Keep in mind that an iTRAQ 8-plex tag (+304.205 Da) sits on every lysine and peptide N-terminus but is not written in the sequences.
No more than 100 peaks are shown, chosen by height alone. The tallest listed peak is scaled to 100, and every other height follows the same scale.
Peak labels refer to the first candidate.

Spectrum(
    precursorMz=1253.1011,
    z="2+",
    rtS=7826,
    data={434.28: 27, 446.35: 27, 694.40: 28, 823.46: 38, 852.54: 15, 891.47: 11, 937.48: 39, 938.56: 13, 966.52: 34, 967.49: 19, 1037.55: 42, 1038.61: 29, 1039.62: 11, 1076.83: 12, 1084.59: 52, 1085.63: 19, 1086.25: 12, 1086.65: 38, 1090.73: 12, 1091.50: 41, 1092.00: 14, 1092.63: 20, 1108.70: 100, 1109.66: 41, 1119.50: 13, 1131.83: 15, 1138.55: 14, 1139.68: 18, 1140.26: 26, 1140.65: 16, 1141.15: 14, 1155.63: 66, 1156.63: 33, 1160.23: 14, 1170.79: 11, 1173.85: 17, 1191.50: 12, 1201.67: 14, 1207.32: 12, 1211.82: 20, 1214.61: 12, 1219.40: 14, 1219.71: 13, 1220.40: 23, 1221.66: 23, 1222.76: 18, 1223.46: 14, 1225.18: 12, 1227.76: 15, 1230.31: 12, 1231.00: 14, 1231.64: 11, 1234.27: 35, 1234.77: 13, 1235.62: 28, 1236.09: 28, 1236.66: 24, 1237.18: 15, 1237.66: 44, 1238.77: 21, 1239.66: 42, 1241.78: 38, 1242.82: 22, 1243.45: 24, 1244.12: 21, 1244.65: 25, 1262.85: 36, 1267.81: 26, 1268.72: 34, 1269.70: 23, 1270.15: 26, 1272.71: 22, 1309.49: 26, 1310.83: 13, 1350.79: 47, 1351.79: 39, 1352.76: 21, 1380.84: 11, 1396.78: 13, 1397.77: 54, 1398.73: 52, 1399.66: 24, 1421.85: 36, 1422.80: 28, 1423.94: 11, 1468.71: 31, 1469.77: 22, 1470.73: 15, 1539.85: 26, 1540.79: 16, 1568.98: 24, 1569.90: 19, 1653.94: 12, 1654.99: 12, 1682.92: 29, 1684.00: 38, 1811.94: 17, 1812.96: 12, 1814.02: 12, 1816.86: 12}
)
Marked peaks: 446.35 = y4, 852.54 = y7 +YQD, 966.52 = y8 +N, 1037.55 = y9 +A, 1108.70 = y10 +A, 1237.66 = y11 +E, 1350.79 = y12 +L, 1421.85 = y13 +A, 1568.98 = y14 +F, 1682.92 = y15 +N, 1811.94 = y16 +E, 434.28 = b1 +E, 694.40 = b3 +ME, 823.46 = b4 +E, 937.48 = b5 +N, 1084.59 = b6 +F, 1155.63 = b7 +A, 1268.72 = b8 +L, 1397.77 = b9 +E, 1468.71 = b10 +A, 1539.85 = b11 +A, 1653.94 = b12 +N, 1816.86 = b13 +Y, 1219.71 = y11-H2O, 1138.55 = b7-NH3, 1244.12 = prec-H2O++, 938.56 = b5 isotope, 967.49 = y8 isotope, 1038.61 = y9 isotope, 1085.63 = b6 isotope, 1109.66 = y10 isotope, 1156.63 = b7 isotope, 1238.77 = y11 isotope, 1269.70 = b8 isotope, 1351.79 = y12 isotope, 1398.73 = b9 isotope, 1422.80 = y13 isotope, 1469.77 = b10 isotope, 1540.79 = b11 isotope, 1569.90 = y14 isotope, 1654.99 = b12 isotope, 1684.00 = y15 isotope, 1812.96 = y16 isotope
ID: EMEENFALEAANYQDTIGR
Confidence in the match: very high, 99%
Error: +3.2 ppm; Protein: Vimentin (Vim, P31000)

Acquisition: Biological source: Rattus norvegicus. The sample: strain: Sprague Dawley; material: primary neonatal cardiomyocytes; treatment: anti-Flag immunoprecipitation; medium: DMEM/F12 with 10% fetal bovine serum; mixed conditions: 3 Flag-MEF2A transfected and 3 non-transfected control IPs. Proteolytic enzyme: trypsin. Acquisition: CID on Orbitrap Fusion. Fragment masses are of low resolution, good to about 0.5 m/z.